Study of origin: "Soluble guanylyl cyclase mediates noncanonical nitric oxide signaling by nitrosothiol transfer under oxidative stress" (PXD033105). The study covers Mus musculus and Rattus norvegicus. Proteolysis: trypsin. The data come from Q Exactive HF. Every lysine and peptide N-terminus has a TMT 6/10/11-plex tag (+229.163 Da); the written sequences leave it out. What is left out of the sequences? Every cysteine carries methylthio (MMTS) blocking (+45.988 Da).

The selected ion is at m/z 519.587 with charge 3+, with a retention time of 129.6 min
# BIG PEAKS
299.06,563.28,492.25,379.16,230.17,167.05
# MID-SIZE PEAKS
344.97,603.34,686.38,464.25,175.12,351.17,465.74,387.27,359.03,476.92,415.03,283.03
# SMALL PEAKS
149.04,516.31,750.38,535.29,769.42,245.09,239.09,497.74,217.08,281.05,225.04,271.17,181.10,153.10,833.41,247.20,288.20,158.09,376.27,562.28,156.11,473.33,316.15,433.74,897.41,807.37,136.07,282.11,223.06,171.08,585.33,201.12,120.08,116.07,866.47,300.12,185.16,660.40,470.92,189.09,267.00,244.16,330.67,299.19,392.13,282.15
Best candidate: CLAPM[+15.9949]M[+15.9949]SEVIR - very high
Elemental formula: C61[13C]4H114N15[15N]O19S4
Intensity explained: 58%
Cleavages seen: 10 of 10
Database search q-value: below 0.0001
Protein match: Trifunctional enzyme subunit alpha, mitochondrial (Hadha, Q64428)
Taxon: Rattus norvegicus
Observed mass: 1555.739 Da
Order not shown by the fragments: none
Interpreted peaks:
175.12	y1
288.20	y2
387.27	y3
516.31	y4
603.34	y5
750.38	y6
897.41	y7
497.74	y8^2+
379.16	b1
492.25	b2
563.28	b3
807.37	b5
158.09	y1-17
271.17	y2-17
585.33	y5-18
686.38	y6-64
833.41	y7-64
465.74	y8-64^2+
351.17	a1
464.25	a2
535.29	a3
189.09	internal SE-28
217.08	internal SE
245.09	internal PM[+15.9949]
316.15	internal SEV
392.13	internal PM[+15.9949]M[+15.9949]
230.17	intact tag